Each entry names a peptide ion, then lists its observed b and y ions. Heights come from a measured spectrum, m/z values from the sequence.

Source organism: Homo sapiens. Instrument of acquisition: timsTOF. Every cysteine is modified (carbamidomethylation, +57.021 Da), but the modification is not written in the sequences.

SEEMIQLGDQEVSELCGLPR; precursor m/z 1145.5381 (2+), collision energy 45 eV
mz = 272.172 rel_int = 999 id = y2
mz = 346.124 rel_int = 686 id = b3
mz = 477.165 rel_int = 686 id = b4
mz = 590.249 rel_int = 515 id = b5
mz = 602.308 rel_int = 954 id = y5
mz = 715.392 rel_int = 432 id = y6
mz = 718.308 rel_int = 276 id = b6
mz = 831.392 rel_int = 529 id = b7
mz = 844.435 rel_int = 515 id = y7
mz = 888.413 rel_int = 336 id = b8
mz = 931.467 rel_int = 246 id = y8
mz = 1003.440 rel_int = 298 id = b9
mz = 1030.535 rel_int = 492 id = y9
mz = 1131.499 rel_int = 485 id = b10
mz = 1159.578 rel_int = 253 id = y10
mz = 1260.541 rel_int = 261 id = b11
mz = 1359.610 rel_int = 328 id = b12
mz = 1402.663 rel_int = 492 id = y12
mz = 1459.685 rel_int = 253 id = y13
mz = 1575.684 rel_int = 306 id = b14

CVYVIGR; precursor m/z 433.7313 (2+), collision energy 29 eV
mz = 232.140 rel_int = 21 id = y2
mz = 260.106 rel_int = 66 id = b2
mz = 345.224 rel_int = 218 id = y3
mz = 423.170 rel_int = 43 id = b3
mz = 444.293 rel_int = 143 id = y4
mz = 522.238 rel_int = 44 id = b4
mz = 607.356 rel_int = 999 id = y5
mz = 706.425 rel_int = 40 id = y6

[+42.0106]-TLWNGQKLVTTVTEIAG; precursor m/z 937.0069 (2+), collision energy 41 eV
mz = 389.203 rel_int = 644 id = y4
mz = 490.251 rel_int = 999 id = y5
mz = 614.293 rel_int = 380 id = b5
mz = 690.367 rel_int = 603 id = y7
mz = 791.415 rel_int = 644 id = y8
mz = 870.447 rel_int = 776 id = b7
mz = 890.483 rel_int = 322 id = y9
mz = 1082.599 rel_int = 586 id = b9
mz = 1183.647 rel_int = 339 id = b10
mz = 1284.695 rel_int = 644 id = b11
mz = 1383.763 rel_int = 322 id = b12
mz = 1484.811 rel_int = 495 id = b13

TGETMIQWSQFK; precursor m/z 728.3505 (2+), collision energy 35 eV
mz = 288.119 rel_int = 861 id = b3
mz = 294.181 rel_int = 431 id = y2
mz = 389.167 rel_int = 837 id = b4
mz = 422.240 rel_int = 731 id = y3
mz = 509.272 rel_int = 837 id = y4
mz = 520.207 rel_int = 475 id = b5
mz = 633.291 rel_int = 200 id = b6
mz = 695.351 rel_int = 999 id = y5
mz = 823.410 rel_int = 986 id = y6
mz = 936.494 rel_int = 887 id = y7
mz = 947.429 rel_int = 680 id = b8
mz = 1067.534 rel_int = 275 id = y8
mz = 1168.582 rel_int = 281 id = y9

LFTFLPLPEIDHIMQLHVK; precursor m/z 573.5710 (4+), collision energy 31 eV
mz = 246.181 rel_int = 362 id = y2
mz = 362.207 rel_int = 999 id = b3
mz = 509.276 rel_int = 387 id = b4
mz = 617.342 rel_int = 768 id = y10²⁺
mz = 622.360 rel_int = 244 id = b5
mz = 681.864 rel_int = 493 id = y11²⁺
mz = 719.413 rel_int = 325 id = b6
mz = 730.390 rel_int = 518 id = y12²⁺
mz = 755.423 rel_int = 256 id = y6
mz = 786.932 rel_int = 462 id = y13²⁺
mz = 835.458 rel_int = 624 id = y14²⁺
mz = 868.507 rel_int = 250 id = y7
mz = 1005.566 rel_int = 537 id = y8
mz = 1120.593 rel_int = 518 id = y9

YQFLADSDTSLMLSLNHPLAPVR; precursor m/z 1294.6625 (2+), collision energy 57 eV
mz = 371.240 rel_int = 350 id = y3
mz = 439.198 rel_int = 999 id = b3
mz = 442.277 rel_int = 882 id = y4
mz = 552.282 rel_int = 423 id = b4
mz = 623.319 rel_int = 759 id = b5
mz = 652.414 rel_int = 241 id = y6
mz = 738.346 rel_int = 321 id = b6
mz = 789.473 rel_int = 226 id = y7
mz = 903.516 rel_int = 379 id = y8
mz = 940.405 rel_int = 299 id = b8
mz = 1347.757 rel_int = 408 id = y12
mz = 1460.841 rel_int = 284 id = y13

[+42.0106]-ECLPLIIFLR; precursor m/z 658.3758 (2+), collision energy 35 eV
mz = 332.091 rel_int = 458 id = b2
mz = 435.271 rel_int = 104 id = y3
mz = 445.175 rel_int = 74 id = b3
mz = 542.228 rel_int = 126 id = b4
mz = 548.355 rel_int = 189 id = y4
mz = 655.312 rel_int = 139 id = b5
mz = 661.440 rel_int = 117 id = y5
mz = 774.524 rel_int = 86 id = y6
mz = 871.576 rel_int = 999 id = y7
mz = 984.660 rel_int = 218 id = y8
mz = 1144.691 rel_int = 90 id = y9

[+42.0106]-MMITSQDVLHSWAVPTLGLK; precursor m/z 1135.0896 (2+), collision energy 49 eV
mz = 418.183 rel_int = 521 id = b3
mz = 430.302 rel_int = 999 id = y4
mz = 628.403 rel_int = 339 id = y6
mz = 727.471 rel_int = 226 id = y7
mz = 849.348 rel_int = 855 id = b7
mz = 948.417 rel_int = 371 id = b8
mz = 1061.501 rel_int = 446 id = b9
mz = 1071.620 rel_int = 289 id = y10
mz = 1208.679 rel_int = 364 id = y11
mz = 1321.763 rel_int = 434 id = y12
mz = 1420.831 rel_int = 232 id = y13
mz = 1535.858 rel_int = 346 id = y14

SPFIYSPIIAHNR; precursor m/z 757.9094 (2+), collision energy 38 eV
mz = 332.160 rel_int = 456 id = b3
mz = 426.221 rel_int = 859 id = y3
mz = 445.245 rel_int = 295 id = b4
mz = 497.258 rel_int = 445 id = y4
mz = 608.308 rel_int = 999 id = b5
mz = 610.342 rel_int = 238 id = y5
mz = 695.340 rel_int = 280 id = b6
mz = 820.479 rel_int = 699 id = y7
mz = 905.477 rel_int = 342 id = b8
mz = 907.511 rel_int = 181 id = y8
mz = 1070.574 rel_int = 378 id = y9
mz = 1183.658 rel_int = 181 id = y10
mz = 1330.727 rel_int = 269 id = y11

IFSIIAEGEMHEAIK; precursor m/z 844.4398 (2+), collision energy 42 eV
mz = 260.197 rel_int = 690 id = y2
mz = 261.160 rel_int = 483 id = b2
mz = 331.234 rel_int = 851 id = y3
mz = 348.192 rel_int = 999 id = b3
mz = 460.277 rel_int = 412 id = y4
mz = 461.276 rel_int = 483 id = b4
mz = 574.360 rel_int = 516 id = b5
mz = 597.336 rel_int = 451 id = y5
mz = 645.397 rel_int = 496 id = b6
mz = 728.376 rel_int = 342 id = y6
mz = 831.461 rel_int = 180 id = b8
mz = 914.440 rel_int = 702 id = y8
mz = 960.504 rel_int = 187 id = b9
mz = 1043.483 rel_int = 316 id = y9
mz = 1091.544 rel_int = 387 id = b10
mz = 1114.520 rel_int = 322 id = y10
mz = 1227.604 rel_int = 303 id = y11
mz = 1228.603 rel_int = 226 id = b11
mz = 1340.688 rel_int = 425 id = y12
mz = 1428.683 rel_int = 445 id = b13

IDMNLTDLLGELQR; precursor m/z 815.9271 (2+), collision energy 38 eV
mz = 229.118 rel_int = 101 id = b2
mz = 303.178 rel_int = 63 id = y2
mz = 360.159 rel_int = 109 id = b3
mz = 416.262 rel_int = 222 id = y3
mz = 474.202 rel_int = 354 id = b4
mz = 545.304 rel_int = 208 id = y4
mz = 587.286 rel_int = 92 id = b5
mz = 602.326 rel_int = 999 id = y5
mz = 688.333 rel_int = 176 id = b6
mz = 715.410 rel_int = 496 id = y6
mz = 803.360 rel_int = 112 id = b7
mz = 828.494 rel_int = 325 id = y7
mz = 916.444 rel_int = 116 id = b8
mz = 943.521 rel_int = 348 id = y8
mz = 1029.529 rel_int = 93 id = b9
mz = 1044.568 rel_int = 939 id = y9
mz = 1086.550 rel_int = 14 id = b10
mz = 1157.652 rel_int = 89 id = y10
mz = 1215.593 rel_int = 50 id = b11
mz = 1271.695 rel_int = 41 id = y11
mz = 1328.677 rel_int = 32 id = b12
mz = 1402.736 rel_int = 34 id = y12
mz = 1456.735 rel_int = 29 id = b13
mz = 1517.763 rel_int = 21 id = y13